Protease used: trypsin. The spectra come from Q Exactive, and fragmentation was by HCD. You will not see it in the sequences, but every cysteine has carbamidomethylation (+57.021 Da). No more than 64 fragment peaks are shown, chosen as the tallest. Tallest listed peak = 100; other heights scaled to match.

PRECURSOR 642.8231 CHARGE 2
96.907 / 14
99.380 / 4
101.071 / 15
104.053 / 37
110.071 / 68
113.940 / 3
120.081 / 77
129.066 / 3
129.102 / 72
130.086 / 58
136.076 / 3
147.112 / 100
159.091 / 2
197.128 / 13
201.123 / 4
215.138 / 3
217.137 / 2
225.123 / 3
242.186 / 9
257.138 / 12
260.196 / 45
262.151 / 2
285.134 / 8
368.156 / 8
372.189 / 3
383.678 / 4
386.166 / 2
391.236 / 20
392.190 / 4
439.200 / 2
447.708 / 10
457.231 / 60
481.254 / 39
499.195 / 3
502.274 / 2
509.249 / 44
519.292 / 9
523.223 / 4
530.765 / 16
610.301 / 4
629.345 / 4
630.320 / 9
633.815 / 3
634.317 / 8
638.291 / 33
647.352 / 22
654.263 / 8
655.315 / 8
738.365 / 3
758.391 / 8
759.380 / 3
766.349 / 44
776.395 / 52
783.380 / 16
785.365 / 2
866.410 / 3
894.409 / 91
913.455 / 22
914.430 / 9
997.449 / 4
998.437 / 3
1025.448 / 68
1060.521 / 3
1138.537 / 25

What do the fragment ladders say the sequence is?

Precursor m/z = 642.8231, charge = 2+, neutral mass = 1283.632 Da.

y ladder, starting at 19.018 for water plus a proton, read from the C-terminus:
y1 147.112: +128.094 = K
y2 260.196: +113.084 = L/I
y3 391.236: +131.040 = M
y4 519.292: +128.056 = Q
y5 647.352: +128.060 = Q
y6 776.395: +129.043 = E
y7 913.455: +137.060 = H
y8 1060.521: +147.066 = F
Final y -> MH+: 224.12 = a gap, left open

b-ion series, N-terminus onward, starting at 1.007 (a proton):
b(n) 225.123: +224.116 = a gap, left open
b(n) 372.189: +147.066 = F
b(n) 509.249: +137.060 = H
b(n) 638.291: +129.042 = E
b(n) 766.349: +128.058 = Q
b(n) 894.409: +128.060 = Q
b(n) 1025.448: +131.039 = M
b(n) 1138.537: +113.089 = L/I
Mass difference, last b ion to MH+ minus H2O: 128.09 = K

Putting the steps together: <gap 224.116>FHEQQMLK. This is not a full sequence. I and L are not distinguished.

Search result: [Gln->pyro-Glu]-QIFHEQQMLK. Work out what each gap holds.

[Gln->pyro-Glu]-QI accounts for the 224.116 gap (calc. 224.116).
Its calculated mass is 1283.633 Da, and the precursor gives 1283.632.

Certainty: confident
Explained peaks:
* 147.11 = y1
* 260.20 = y2
* 391.24 = y3
* 519.29 = y4
* 647.35 = y5
* 776.40 = y6
* 913.46 = y7
* 457.23 = y7++
* 1060.52 = y8
* 530.77 = y8++
* 225.12 = b2
* 372.19 = b3
* 509.25 = b4
* 638.29 = b5
* 766.35 = b6
* 383.68 = b6++
* 894.41 = b7
* 447.71 = b7++
* 1025.45 = b8
* 1138.54 = b9
* 129.10 = y1-H2O
* 130.09 = y1-NH3
* 242.19 = y2-H2O
* 630.32 = y5-NH3
* 758.39 = y6-H2O
* 197.13 = a2
* 481.25 = a4
* 610.30 = a5
* 866.41 = a7
* 997.45 = a8
* 633.82 = precursor-H2O++
* 257.14 = int(FH-CO)
* 285.13 = int(FH)
* 368.16 = int(EQQ-H2O)
* 386.17 = int(EQQ)
* 523.22 = int(HEQQ)
* 101.07 = Imm-Q
* 104.05 = Imm-M
* 110.07 = Imm-H
* 120.08 = Imm-F